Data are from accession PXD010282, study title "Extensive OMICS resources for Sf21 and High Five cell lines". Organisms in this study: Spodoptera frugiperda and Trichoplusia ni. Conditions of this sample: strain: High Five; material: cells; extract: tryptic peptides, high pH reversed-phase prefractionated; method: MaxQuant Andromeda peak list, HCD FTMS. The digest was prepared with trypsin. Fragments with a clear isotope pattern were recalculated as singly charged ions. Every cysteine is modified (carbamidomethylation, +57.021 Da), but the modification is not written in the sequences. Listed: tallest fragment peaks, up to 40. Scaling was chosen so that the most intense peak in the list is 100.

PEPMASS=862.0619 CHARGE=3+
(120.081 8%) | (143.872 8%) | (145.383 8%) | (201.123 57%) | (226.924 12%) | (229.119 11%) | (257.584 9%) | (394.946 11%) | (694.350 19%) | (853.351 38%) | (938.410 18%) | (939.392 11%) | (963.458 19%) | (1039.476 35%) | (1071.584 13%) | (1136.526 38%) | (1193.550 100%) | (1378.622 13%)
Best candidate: DIDTGSLFLDEGQGPTEDYENLR (very likely)
Chemical formula: C110H166N28O44
Precursor error: +1.0 ppm
Share of listed intensity explained: 66%
Bond coverage: 6 of 22
Protein: Alpha-(1,6)-fucosyltransferase (LOC113503692, A0A7E5WLJ2)
Location: 93-115
Measured neutral mass: 2583.164 Da
Labelled peaks:
120.08 → imm F
201.12 → a_2
229.12 → b_2
694.35 → y_5
1039.48 → y_8
1136.53 → y_9
1193.55 → y_10
1378.62 → y_12